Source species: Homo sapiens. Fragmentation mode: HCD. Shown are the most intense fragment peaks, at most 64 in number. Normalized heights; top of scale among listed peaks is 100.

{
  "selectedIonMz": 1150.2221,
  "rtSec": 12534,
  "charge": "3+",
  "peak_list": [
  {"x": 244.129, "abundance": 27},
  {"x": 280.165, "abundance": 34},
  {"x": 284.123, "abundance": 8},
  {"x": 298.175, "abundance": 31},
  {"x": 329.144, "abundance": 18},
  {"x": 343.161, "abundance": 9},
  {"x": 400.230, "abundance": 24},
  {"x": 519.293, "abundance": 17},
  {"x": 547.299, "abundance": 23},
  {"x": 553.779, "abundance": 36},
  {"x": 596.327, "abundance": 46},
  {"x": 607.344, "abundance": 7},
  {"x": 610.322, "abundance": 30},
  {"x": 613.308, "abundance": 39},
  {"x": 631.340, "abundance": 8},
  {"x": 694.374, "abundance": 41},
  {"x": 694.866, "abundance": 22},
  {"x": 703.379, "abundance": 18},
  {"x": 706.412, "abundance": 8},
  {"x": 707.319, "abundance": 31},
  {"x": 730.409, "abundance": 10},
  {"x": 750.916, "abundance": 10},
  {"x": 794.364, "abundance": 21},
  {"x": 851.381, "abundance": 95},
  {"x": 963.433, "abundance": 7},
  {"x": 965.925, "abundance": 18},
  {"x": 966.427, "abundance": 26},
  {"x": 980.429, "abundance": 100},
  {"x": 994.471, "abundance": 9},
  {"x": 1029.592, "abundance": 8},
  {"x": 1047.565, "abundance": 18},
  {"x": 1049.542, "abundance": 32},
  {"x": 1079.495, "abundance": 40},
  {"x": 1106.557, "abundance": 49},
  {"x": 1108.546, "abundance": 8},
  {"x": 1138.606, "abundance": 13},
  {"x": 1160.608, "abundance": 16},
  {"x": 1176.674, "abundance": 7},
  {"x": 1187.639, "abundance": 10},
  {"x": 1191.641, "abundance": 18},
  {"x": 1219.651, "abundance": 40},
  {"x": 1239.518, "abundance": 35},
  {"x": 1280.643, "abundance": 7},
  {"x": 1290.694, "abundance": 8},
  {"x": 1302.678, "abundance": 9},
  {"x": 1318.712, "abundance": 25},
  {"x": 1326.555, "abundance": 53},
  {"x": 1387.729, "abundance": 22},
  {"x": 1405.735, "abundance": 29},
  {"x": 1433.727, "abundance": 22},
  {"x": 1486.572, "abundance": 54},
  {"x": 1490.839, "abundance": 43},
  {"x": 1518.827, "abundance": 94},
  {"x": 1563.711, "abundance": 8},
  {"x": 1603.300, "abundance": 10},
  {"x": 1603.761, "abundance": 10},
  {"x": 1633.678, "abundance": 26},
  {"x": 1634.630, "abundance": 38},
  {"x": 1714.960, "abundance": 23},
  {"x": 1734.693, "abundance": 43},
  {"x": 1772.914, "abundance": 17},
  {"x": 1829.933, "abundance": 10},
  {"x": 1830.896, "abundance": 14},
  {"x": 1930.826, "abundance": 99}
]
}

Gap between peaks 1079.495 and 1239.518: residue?
Taking the difference yields 160.023, in agreement with cysteine (C) with carbamidomethylation, residue mass 160.031.

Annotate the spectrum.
{"244.13": "y3", "280.17": "int. SLP-H2O", "298.18": "int. SLP", "343.16": "b3", "400.23": "y4", "547.30": "y5", "553.78": "b11(2+)", "607.34": "int. PPLEGI", "610.32": "b12(2+)", "613.31": "b6", "694.37": "b14-H2O(2+)", "694.87": "b14-NH3(2+)", "703.38": "b14(2+)", "707.32": "y6", "750.92": "b15-H2O(2+)", "794.36": "y7", "851.38": "y8", "965.93": "y17(2+)", "966.43": "y17(2+) iso1", "980.43": "y9", "1049.54": "b10", "1079.50": "y10", "1106.56": "b11", "1191.64": "a12", "1219.65": "b12", "1239.52": "y11", "1318.71": "b13", "1326.56": "y12", "1387.73": "b14-H2O", "1405.74": "b14", "1486.57": "y13", "1490.84": "a15", "1518.83": "b15", "1633.68": "y14", "1714.96": "b17", "1734.69": "y15", "1930.83": "y17"}

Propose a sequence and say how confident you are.
INDGGRPPLEGIVSLPVTFC(+57.02)SC(+57.02)VEGSC(+57.02)FRPAG (99%)

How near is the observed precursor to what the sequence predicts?
The theoretical value, m/z 1150.2197, yields a relative error of +2.1 ppm.

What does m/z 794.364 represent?
m/z 794.364 corresponds to y7, i.e. the last 7 residues (SCFRPAG), charge 1+.